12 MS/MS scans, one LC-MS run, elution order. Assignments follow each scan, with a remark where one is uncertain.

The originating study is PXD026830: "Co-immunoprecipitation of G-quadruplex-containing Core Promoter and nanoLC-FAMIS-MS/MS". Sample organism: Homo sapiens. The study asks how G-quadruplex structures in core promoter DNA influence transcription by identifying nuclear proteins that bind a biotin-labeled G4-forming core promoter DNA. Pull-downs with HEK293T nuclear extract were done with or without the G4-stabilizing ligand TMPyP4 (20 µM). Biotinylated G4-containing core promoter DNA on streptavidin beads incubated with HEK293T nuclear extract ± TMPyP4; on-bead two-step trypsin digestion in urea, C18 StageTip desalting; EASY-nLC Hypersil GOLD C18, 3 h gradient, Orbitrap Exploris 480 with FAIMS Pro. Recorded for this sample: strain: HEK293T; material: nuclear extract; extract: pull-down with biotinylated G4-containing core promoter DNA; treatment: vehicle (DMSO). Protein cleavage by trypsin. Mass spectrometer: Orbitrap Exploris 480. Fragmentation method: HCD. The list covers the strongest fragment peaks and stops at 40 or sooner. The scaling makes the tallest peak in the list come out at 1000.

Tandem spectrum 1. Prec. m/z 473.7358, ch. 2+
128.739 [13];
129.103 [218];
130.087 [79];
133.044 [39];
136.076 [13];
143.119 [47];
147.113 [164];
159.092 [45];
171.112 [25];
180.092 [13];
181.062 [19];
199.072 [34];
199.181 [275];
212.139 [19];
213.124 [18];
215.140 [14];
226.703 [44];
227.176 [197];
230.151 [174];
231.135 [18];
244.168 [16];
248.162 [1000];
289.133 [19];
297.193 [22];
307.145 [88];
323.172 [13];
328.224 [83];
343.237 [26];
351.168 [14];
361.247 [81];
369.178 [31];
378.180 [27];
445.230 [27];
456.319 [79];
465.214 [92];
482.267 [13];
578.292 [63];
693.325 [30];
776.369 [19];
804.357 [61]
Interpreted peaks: 129.103 y1-H2O, 130.087 y1-NH3, 133.044 Imm-C(cam), 143.119 a2, 147.113 y1, 171.112 b2, 289.133 y2-H2O, 307.145 y2, 351.168 b4-H2O, 369.178 b4, 378.180 y3, 445.230 y8^2, 465.214 y4, 482.267 b5, 578.292 y5, 693.325 y6, 776.369 y7
Sequence: GLT(-h2o)DLSAC(cam)K, highly likely, 85%
Bonds covered: 8 of 8 | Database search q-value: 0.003

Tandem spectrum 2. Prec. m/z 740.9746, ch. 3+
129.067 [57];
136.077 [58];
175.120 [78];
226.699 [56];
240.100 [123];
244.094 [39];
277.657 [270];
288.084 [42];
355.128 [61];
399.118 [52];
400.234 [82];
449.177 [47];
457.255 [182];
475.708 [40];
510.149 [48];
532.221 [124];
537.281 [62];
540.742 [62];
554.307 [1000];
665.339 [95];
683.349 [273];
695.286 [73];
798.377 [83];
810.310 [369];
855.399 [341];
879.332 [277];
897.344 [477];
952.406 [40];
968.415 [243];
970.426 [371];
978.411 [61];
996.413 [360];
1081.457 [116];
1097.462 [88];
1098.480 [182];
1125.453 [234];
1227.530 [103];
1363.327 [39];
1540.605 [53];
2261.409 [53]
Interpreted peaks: -
Sequence: no peptide assigned

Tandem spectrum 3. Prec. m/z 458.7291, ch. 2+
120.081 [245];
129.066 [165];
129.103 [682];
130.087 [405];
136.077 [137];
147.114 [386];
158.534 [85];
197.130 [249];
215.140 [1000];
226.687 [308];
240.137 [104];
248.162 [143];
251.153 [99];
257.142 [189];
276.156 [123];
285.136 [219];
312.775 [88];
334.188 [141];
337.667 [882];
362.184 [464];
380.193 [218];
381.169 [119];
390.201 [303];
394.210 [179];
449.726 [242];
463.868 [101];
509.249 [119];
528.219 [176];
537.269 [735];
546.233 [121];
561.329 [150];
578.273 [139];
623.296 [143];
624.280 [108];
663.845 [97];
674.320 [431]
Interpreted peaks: 120.081 Imm-F, 129.103 y1-H2O, 130.087 y1-NH3, 147.114 y1, 215.140 a2, 251.153 internal-IH, 257.142 internal-HF-CO, 276.156 y2, 285.136 internal-HF, 337.667 y5^2, 362.184 b3-H2O, 380.193 b3, 390.201 y3, 394.210 y6^2, 449.726 parent-H2O^2, 509.249 b4-H2O, 528.219 internal-HFNE, 537.269 y4, 623.296 b5-H2O, 624.280 b5-NH3, 674.320 y5
Sequence: EIHFNEK, almost certain, 99%
Bonds covered: 6 of 6 | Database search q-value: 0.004

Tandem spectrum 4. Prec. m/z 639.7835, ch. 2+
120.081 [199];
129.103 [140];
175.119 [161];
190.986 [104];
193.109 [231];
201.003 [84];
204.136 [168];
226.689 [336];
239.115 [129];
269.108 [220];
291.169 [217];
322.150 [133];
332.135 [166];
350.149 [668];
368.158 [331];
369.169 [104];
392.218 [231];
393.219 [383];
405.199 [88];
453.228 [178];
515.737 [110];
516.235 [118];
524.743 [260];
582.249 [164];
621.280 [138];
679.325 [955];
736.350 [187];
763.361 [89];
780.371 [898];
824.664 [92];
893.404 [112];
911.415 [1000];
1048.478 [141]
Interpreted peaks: 120.081 Imm-F, 175.119 y1, 239.115 internal-TH, 269.108 internal-HM, 350.149 b3-H2O, 368.158 b3, 453.228 y3, 515.737 y8-H2O^2, 516.235 y8-H2O^2 13C, 524.743 y8^2, 679.325 y5, 780.371 y6, 893.404 y7-H2O, 911.415 y7, 1048.478 y8
Sequence: ETHMTPEMFR, almost certain, 99%
Bonds covered: 6 of 9 | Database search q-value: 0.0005

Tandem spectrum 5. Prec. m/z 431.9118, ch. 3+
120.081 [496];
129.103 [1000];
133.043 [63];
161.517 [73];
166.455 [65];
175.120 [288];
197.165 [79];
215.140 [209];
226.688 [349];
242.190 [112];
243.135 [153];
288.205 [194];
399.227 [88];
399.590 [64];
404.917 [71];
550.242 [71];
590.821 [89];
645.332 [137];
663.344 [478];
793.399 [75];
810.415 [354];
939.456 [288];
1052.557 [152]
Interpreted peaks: 120.081 Imm-F, 175.120 y1, 215.140 internal-LE-CO, 242.190 b2, 243.135 internal-LE, 288.205 y2, 590.821 y9^2, 645.332 y5-H2O, 663.344 y5, 793.399 y6-NH3, 810.415 y6, 939.456 y7, 1052.557 y8
Sequence: IKLEFET(-h2o)YLR, about even, 60% or IKLEFE(-h2o)TYLR, less likely, 30%

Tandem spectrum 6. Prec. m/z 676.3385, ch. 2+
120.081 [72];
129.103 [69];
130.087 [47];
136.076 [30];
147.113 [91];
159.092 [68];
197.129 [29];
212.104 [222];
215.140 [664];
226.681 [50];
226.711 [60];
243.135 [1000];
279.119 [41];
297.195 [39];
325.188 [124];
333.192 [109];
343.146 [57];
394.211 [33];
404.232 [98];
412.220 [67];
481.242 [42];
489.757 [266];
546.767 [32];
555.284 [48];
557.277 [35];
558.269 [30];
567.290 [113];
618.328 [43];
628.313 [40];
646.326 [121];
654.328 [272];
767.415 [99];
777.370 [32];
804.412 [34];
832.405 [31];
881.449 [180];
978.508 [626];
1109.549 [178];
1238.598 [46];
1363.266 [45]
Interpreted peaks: 129.103 y1-H2O, 130.087 y1-NH3, 136.076 Imm-Y, 147.113 y1, 159.092 Imm-W, 212.104 internal-PN, 215.140 a2, 243.135 b2, 325.188 internal-PNI, 333.192 y2, 343.146 internal-MPN, 404.232 y3, 412.220 internal-PNIS, 481.242 y8-NH3^2, 489.757 y8^2, 546.767 y9-NH3^2, 555.284 y9^2, 567.290 y4, 646.326 internal-PNISYA, 654.328 y5, 767.415 y6, 881.449 y7, 978.508 y8, 1109.549 y9, 1238.598 y10
Sequence: IEMPNISYAWK, almost certain, 99%
Bonds covered: 10 of 10 | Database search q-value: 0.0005

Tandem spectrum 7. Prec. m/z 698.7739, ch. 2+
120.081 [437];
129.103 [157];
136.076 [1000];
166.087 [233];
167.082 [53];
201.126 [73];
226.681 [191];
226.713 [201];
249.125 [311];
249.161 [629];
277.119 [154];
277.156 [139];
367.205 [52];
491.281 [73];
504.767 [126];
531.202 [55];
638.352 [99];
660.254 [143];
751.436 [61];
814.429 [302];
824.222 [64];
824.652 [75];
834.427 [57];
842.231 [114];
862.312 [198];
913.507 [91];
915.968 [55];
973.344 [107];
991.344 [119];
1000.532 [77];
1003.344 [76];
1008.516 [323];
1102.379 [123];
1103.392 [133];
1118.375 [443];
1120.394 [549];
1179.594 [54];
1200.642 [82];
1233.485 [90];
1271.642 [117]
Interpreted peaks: 120.081 Imm-F, 136.076 Imm-Y, 166.087 y1, 249.161 a2, 277.156 b2, 531.202 y4, 660.254 y5, 862.312 y7, 973.344 y8-H2O, 991.344 y8, 1003.344 b8, 1102.379 y9-H2O, 1118.375 b9, 1120.394 y9, 1233.485 y10
Sequence: YLEESDEDDLF and a sodium ion in place of a proton (+21.982 Da), position not fixed by the fragments, highly likely, 90%

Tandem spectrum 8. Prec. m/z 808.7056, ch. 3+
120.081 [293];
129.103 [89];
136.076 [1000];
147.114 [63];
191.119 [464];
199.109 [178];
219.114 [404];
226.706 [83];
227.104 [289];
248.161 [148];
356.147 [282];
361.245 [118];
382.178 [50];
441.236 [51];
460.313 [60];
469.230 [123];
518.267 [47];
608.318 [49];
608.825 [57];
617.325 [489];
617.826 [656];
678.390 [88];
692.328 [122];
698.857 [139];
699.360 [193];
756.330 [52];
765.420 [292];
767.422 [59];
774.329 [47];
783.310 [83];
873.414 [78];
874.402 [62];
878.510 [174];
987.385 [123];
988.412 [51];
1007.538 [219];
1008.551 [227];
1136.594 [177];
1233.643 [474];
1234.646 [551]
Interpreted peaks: 120.081 Imm-F, 129.103 y1-H2O, 147.114 y1, 248.161 y2, 692.328 y6, 783.310 b6
Sequence: HQC(cam)EDIFGVQLEGAFPDTMTK at M+1, more likely than not, 70%

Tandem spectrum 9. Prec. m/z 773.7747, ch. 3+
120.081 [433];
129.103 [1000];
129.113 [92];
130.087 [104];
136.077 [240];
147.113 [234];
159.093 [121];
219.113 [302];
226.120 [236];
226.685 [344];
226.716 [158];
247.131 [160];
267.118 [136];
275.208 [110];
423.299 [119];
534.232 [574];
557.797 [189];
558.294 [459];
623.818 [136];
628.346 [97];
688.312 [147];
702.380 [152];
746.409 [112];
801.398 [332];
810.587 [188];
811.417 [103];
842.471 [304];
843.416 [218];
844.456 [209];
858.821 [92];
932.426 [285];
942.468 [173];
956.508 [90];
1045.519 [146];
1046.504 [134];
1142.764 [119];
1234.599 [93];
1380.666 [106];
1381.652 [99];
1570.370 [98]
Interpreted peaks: 120.081 Imm-F, 129.103 y1-H2O, 129.113 a1, 130.087 y1-NH3, 147.113 y1, 275.208 y2, 423.299 internal-PLVL, 534.232 b4, 688.312 b6, 801.398 b7, 810.587 y7, 932.426 b8, 1045.519 b9, 1142.764 y10, 1380.666 b12
Sequence: RFDDPGLMLMGFKPLVLLKK at M+1, almost certain, 99%
Bonds covered: 10 of 19 | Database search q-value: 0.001

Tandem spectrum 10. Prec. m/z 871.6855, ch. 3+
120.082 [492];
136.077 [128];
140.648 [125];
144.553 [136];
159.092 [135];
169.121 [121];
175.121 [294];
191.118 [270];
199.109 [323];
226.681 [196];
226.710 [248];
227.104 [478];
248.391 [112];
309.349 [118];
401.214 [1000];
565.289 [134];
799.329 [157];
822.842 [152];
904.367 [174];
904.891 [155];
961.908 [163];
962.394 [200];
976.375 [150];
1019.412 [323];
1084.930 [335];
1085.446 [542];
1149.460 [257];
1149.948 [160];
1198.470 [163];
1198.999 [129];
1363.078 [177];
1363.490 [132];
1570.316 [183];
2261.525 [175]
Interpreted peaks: 120.082 Imm-F, 136.077 Imm-Y, 175.121 y1, 191.118 a2, 199.109 internal-PE-CO, 227.104 internal-PE, 401.214 y3, 822.842 y14^2, 904.367 y15^2, 961.908 y16^2, 976.375 y8, 1019.412 y17^2, 1084.930 y18^2, 1149.460 y19^2
Sequence: FAPEMDDYVGTFLEGC(cam)QDDPER plus a sodium ion in place of a proton (+21.982 Da), site not determined, about even, 40%

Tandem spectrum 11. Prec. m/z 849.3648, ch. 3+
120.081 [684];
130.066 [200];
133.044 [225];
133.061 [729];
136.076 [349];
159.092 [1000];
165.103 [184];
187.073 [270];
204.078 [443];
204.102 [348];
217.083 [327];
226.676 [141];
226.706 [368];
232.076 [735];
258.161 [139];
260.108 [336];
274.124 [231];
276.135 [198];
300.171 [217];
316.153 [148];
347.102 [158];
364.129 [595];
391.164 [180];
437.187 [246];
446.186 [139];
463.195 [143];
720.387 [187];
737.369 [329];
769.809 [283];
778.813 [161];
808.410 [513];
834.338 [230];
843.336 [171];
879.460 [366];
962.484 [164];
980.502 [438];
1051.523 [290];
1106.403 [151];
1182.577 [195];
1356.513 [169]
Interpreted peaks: 120.081 Imm-F, 133.044 Imm-C(cam), 133.061 y1, 136.076 Imm-Y, 159.092 Imm-W, 187.073 y2-NH3, 217.083 internal-SE, 232.076 internal-C(cam)A, 260.108 internal-VC(cam), 276.135 b2, 300.171 internal-LW, 316.153 internal-SEV, 347.102 y3-NH3, 364.129 y3, 391.164 b3, 446.186 internal-WVC(cam), 463.195 y4, 769.809 b14-H2O^2, 778.813 b14^2, 834.338 b15-H2O^2, 843.336 b15^2, 1106.403 b10, 1356.513 b12
Sequence: FQDMMGHGSDYSLSEVLWVC(cam)AN, highly likely, 90%
Bonds covered: 9 of 21 | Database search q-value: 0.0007

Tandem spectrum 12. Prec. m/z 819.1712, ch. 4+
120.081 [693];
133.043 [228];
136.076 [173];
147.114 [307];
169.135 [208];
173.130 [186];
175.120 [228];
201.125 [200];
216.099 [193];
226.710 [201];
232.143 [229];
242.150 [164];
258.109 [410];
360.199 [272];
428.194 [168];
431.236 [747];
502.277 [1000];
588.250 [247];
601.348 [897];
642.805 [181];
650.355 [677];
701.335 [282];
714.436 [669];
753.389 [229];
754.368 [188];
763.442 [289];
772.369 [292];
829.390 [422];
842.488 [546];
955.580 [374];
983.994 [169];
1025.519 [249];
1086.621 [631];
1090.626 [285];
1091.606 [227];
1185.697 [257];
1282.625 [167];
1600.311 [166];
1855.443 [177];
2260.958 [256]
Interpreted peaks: 120.081 Imm-F, 133.043 Imm-C(cam), 173.130 internal-TV-CO, 175.120 y1, 201.125 internal-TV, 216.099 internal-NT, 232.143 y2, 242.150 internal-LQ, 258.109 internal-QE, 360.199 y3, 431.236 y4, 502.277 y5, 588.250 b6, 601.348 y6, 701.335 b7, 714.436 y7, 754.368 b8-H2O, 772.369 b8, 829.390 b9, 842.488 y8, 955.580 y9, 1025.519 b11, 1086.621 y10, 1185.697 y11, 1282.625 b13
Sequence: LC(cam)GAEGLAGPVQEVAC(cam)LFNTVMLQLVAAQGR at M+1, almost certain, 98%
Bonds covered: 17 of 30 | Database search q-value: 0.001